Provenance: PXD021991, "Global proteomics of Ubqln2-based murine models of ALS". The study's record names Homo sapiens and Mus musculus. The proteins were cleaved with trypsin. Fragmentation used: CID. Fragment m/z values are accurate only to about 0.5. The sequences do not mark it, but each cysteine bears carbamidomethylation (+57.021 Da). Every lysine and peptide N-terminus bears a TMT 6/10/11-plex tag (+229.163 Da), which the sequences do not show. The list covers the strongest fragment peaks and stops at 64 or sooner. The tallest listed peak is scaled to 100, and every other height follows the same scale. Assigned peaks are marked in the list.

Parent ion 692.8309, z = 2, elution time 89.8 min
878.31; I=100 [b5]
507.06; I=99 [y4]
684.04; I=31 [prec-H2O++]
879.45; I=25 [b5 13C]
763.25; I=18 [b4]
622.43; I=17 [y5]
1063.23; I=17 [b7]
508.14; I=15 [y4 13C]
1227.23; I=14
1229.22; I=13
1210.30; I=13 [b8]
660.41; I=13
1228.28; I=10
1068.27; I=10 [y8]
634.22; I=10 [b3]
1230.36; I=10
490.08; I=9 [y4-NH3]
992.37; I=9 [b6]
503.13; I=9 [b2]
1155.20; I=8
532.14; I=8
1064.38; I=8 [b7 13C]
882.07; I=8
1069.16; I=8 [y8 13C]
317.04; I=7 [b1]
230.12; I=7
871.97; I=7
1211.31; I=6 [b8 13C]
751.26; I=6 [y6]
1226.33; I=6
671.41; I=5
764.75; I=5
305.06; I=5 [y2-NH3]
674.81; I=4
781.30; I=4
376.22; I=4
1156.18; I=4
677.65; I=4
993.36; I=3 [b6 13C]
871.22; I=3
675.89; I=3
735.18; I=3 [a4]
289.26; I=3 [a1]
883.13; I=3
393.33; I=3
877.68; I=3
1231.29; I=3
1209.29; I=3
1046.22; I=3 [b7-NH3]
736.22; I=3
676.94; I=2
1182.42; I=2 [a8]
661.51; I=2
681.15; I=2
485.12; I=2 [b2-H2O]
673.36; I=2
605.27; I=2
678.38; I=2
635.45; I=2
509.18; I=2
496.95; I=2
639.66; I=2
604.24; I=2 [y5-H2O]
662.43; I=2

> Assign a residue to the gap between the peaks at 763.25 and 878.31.
The gap equals 115.06 and corresponds to aspartate (D), which has a residue mass of 115.03.

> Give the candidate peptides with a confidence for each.
SWMEDNAFR
Match confidence: firm

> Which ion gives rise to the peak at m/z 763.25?
m/z 763.25 represents b4, namely the first 4 residues (SWME), charge 1+.

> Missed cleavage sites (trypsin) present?
Count: 0.